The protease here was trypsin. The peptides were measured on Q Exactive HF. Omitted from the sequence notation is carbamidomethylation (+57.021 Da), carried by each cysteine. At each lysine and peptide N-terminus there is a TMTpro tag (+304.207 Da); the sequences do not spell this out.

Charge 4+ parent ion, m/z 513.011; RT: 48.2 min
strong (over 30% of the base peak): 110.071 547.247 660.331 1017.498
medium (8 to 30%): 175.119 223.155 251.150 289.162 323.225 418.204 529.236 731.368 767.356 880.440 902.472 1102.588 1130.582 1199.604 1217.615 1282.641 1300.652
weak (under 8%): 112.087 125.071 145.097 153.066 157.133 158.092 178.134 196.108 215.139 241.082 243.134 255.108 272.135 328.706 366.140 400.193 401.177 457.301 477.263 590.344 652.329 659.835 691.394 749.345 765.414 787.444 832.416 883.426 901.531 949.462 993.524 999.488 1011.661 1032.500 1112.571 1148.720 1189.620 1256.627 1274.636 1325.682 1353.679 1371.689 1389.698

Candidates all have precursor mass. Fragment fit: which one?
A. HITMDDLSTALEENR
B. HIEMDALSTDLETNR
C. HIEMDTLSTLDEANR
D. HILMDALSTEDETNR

HITMDDLSTALEENR, labeled A.

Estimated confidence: very strong
What each peak is: 1017.498 (b6); 547.247 (y4); 660.331 (y5); 110.071 (immonium H); 1130.582 (b7); 1199.604 (b8-H2O); 418.204 (y3); 289.162 (y2); 731.368 (y6); 1102.588 (a7); 1300.652 (b9-H2O); 902.472 (b5); 1217.615 (b8); 175.119 (y1); 529.236 (y4-H2O); 272.135 (y2-NH3); 999.488 (b6-H2O); 832.416 (y7); 1371.689 (b10-H2O); 1389.698 (b10); 659.835 (b9(2+)); 215.139 (internal-IT); 158.092 (y1-NH3); 328.706 (b3(2+)); 1112.571 (b7-H2O); 401.177 (y3-NH3); 400.193 (y3-H2O); 787.444 (b4); 243.134 (internal-LE); 1189.620 (a8); 112.087 (immonium R-NH3)